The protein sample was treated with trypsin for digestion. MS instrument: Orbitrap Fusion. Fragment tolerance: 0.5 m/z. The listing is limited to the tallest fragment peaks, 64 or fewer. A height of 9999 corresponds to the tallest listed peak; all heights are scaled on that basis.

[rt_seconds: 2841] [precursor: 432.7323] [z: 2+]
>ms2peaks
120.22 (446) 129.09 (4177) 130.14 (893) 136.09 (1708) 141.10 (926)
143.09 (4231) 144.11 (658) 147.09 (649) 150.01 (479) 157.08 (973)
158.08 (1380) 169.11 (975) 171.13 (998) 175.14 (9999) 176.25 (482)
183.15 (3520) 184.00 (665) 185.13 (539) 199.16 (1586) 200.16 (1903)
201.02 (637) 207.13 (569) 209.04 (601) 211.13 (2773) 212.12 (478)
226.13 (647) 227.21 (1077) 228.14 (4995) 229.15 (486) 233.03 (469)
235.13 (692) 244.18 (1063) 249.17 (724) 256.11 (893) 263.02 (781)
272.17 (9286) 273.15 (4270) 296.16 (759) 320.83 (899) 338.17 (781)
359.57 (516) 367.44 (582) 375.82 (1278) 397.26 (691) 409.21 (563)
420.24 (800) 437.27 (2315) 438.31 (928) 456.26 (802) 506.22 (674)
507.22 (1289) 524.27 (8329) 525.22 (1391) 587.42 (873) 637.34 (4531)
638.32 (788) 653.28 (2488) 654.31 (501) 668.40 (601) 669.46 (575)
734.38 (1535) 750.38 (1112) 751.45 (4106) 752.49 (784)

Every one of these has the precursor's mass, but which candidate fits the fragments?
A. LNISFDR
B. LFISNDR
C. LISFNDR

Answer: A

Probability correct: 0.99
Ions assigned: 175.14 -> y1; 272.17 -> y2-H2O; 524.27 -> y4; 228.14 -> b2; 637.34 -> y5; 751.45 -> y6; 211.13 -> b2-NH3; 437.27 -> y3; 200.16 -> a2; 734.38 -> y6-NH3; 525.22 -> y4 13C; 158.08 -> y1-NH3; 507.22 -> y4-NH3; 157.08 -> y1-H2O; 438.31 -> y3 13C; 420.24 -> y3-NH3; 638.32 -> y5 13C; 752.49 -> y6 13C; 506.22 -> y4-H2O; 120.22 -> imm F